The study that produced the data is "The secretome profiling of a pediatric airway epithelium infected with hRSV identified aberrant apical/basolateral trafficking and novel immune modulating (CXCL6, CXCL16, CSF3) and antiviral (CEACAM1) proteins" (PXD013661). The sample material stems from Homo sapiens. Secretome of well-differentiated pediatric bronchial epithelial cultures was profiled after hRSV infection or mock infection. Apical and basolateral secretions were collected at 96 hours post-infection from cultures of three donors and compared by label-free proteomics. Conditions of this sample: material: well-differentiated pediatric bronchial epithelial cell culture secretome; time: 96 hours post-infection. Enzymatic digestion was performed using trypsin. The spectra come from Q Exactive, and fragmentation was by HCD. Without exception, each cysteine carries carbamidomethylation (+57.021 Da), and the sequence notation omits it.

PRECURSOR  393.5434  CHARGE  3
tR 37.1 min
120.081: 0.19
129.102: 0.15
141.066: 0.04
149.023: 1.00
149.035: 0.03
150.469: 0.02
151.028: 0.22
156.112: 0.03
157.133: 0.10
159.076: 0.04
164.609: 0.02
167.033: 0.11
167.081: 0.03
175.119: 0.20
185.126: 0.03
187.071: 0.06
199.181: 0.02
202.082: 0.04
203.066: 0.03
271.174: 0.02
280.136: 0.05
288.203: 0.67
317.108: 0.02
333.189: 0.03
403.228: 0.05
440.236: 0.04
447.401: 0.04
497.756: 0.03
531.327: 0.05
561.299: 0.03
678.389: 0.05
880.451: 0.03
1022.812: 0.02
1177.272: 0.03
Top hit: LADSNFKDLR, confident, 99%
Chemical formula: C51H83N15O17
Monoisotopic mass: 1177.6091 Da
Mass error: -0.6 ppm
Intensity explained: 46%
Protein: Prominin-1 (PROM1, O43490)
Protein positions: 193-202
Protein's organism: Homo sapiens
Measured neutral mass: 1177.608 Da
Order not fixed by the main ion series: L1-A2, S4-N5
Annotation: y1 175.12, y2 288.20, y3 403.23, y4 531.33, y5 678.39, y7²⁺ 440.24, y8²⁺ 497.76, b2 185.13, y2-NH3 271.17, a2 157.13, int AD-CO 159.08, int AD 187.07, int SN 202.08, int DS 203.07, int DSN 317.11, imm(F) 120.08